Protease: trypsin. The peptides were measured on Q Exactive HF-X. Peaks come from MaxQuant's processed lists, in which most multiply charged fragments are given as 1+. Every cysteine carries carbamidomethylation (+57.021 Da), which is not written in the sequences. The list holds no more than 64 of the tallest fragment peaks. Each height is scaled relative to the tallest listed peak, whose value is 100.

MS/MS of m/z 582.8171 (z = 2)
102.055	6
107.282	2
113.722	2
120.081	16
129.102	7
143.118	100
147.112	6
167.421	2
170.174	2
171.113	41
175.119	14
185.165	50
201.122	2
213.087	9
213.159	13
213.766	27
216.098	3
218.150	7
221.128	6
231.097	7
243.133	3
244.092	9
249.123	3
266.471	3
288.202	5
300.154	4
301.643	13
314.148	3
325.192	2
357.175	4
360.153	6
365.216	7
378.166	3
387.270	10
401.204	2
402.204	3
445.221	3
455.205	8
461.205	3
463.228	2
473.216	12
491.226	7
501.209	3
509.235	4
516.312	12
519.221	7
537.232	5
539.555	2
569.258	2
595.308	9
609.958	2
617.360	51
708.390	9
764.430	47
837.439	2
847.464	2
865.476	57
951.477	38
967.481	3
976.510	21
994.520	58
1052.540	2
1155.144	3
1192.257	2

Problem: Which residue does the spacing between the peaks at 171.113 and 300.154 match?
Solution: It works out to 129.041, which fits glutamate (E) (residue mass 129.043).

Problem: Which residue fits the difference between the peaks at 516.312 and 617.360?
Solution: With a residue mass of 101.048, threonine (T) matches the gap of 101.048.

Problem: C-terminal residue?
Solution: Arginine, written R.

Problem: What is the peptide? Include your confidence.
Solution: GIETFTEVLR [confident]

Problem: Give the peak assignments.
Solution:
102.055 immonium E
120.081 immonium F
143.118 a2
171.113 b2
175.119 y1
185.165 internal VL-CO
213.087 internal ET-H2O
213.159 internal VL
221.128 internal TF-CO
231.097 internal ET
243.133 internal IE
249.123 internal TF
288.202 y2
300.154 b3
360.153 internal ETF-H2O
378.166 internal ETF
387.270 y3
401.204 b4
516.312 y4
617.360 y5
764.430 y6
847.464 y7-H2O
865.476 y7
976.510 y8-H2O
994.520 y8

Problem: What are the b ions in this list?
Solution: b2, b3 and b4.

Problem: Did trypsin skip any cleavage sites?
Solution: No site was missed.